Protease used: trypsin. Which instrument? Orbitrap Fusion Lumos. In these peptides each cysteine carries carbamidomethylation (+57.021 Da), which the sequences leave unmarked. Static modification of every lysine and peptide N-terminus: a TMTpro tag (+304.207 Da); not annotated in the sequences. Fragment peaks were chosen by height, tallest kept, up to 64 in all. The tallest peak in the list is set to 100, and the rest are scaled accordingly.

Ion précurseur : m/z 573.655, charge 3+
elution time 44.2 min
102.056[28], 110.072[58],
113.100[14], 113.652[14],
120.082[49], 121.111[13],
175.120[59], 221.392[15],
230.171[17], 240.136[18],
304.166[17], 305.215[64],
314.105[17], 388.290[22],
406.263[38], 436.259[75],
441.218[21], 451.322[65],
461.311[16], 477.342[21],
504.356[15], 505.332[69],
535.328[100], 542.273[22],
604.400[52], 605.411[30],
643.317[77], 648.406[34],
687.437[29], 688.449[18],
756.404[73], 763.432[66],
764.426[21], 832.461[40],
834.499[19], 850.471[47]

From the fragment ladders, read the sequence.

In neutral form, the 3+ precursor at m/z 573.655 has a mass of 1717.943 Da.

With water plus a proton (19.018) as the starting point, the y ladder from the C-terminus reads:
y1 175.120: +156.102 = R
y2 304.166: +129.046 = E
y3 441.218: +137.052 = H
y4 542.273: +101.055 = T
y5 643.317: +101.044 = T
y6 756.404: +113.087 = L/I
Remaining mass between the last y ion and MH+: 962.55 = a gap of unknown composition

b ions: N-terminus first, starting mass one proton (1.007):
b1 436.259: +435.252 = M with the terminal +304.21
b2 535.328: +99.069 = V
b3 648.406: +113.078 = L/I
b4 763.432: +115.026 = D
b5 850.471: +87.039 = S

Given the precursor mass, the b ion at 850.471 and the y ion at 756.404 break bonds that are 113.08 apart: L/I

The matched peptide reads MVLDSILTTHER and has a calculated mass of 1717.936 Da. Telling L from I takes more than these masses.

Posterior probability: 99%
Peak assignments: 175.120 = y1, 304.166 = y2, 441.218 = y3, 542.273 = y4, 643.317 = y5, 756.404 = y6, 436.259 = b1, 535.328 = b2, 648.406 = b3, 763.432 = b4, 850.471 = b5, 832.461 = b5-H2O, 102.056 = E immonium, 110.072 = H immonium, 305.215 = tag ion